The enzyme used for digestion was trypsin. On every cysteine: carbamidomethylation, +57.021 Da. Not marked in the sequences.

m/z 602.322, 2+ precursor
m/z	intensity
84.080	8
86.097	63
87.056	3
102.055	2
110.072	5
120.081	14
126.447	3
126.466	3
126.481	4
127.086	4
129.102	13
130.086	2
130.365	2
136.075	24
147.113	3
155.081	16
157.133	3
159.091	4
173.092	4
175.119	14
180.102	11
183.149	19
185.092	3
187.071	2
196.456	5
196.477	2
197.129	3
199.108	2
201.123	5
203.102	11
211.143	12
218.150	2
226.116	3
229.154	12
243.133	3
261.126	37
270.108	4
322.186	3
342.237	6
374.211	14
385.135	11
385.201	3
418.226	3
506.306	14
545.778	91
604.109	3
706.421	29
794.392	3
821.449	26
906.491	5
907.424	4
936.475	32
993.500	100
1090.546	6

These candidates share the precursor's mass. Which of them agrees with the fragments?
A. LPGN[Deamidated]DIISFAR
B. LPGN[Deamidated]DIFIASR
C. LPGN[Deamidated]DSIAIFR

Option C: LPGN[Deamidated]DSIAIFR. b and y ion matches: 8 for A, 8 for B and 10 for C.

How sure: confident, 99%
Matched peaks: y9 (993.500), y10^2+ (545.778), L/I immonium (86.097), y8 (936.475), y6 (706.421), y7 (821.449), a2 (183.149), int(PG) (155.081), F immonium (120.081), y4 (506.306), y1 (175.119), b2 (211.143), int(PGN[Deamidated]D) (385.135), y10 (1090.546), int(SI) (201.123), int(PGN[Deamidated]) (270.108), int(PG-CO) (127.086), y2 (322.186)